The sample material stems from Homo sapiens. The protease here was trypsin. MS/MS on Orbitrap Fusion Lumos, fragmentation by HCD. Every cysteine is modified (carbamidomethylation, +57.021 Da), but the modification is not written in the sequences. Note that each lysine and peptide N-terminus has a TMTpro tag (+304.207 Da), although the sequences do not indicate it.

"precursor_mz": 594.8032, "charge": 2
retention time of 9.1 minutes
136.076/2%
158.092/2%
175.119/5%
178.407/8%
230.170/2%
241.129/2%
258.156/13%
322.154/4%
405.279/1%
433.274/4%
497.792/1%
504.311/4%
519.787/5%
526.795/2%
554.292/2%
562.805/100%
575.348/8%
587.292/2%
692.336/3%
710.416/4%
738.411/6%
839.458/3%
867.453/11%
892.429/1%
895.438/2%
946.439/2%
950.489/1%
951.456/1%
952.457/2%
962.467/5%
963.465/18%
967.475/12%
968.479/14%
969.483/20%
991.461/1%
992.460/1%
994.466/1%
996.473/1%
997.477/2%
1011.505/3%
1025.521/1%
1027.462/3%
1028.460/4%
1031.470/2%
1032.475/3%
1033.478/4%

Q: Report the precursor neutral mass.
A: It comes to 1187.592 Da, via (m/z − 1.00728) × 2.

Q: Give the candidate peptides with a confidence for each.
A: QAAYEM(+15.99)R - 99%

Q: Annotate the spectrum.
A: 136.08 (imm(Y)), 158.09 (y1-NH3+), 175.12 (y1+), 258.16 (y2-CH4SO+), 322.15 (y2+), 405.28 (a1+), 433.27 (b1+), 504.31 (b2+), 562.81 (precursor-CH4SO++), 575.35 (b3+), 692.34 (y6-CH4SO+), 710.42 (a4+), 738.41 (b4+), 839.46 (a5+), 867.45 (b5+), 950.49 (b6-CH4SO+), 996.47 (b6-H2O+)

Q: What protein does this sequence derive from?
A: 5'-3' exoribonuclease 2 (XRN2, Q9H0D6), residues 459 to 465.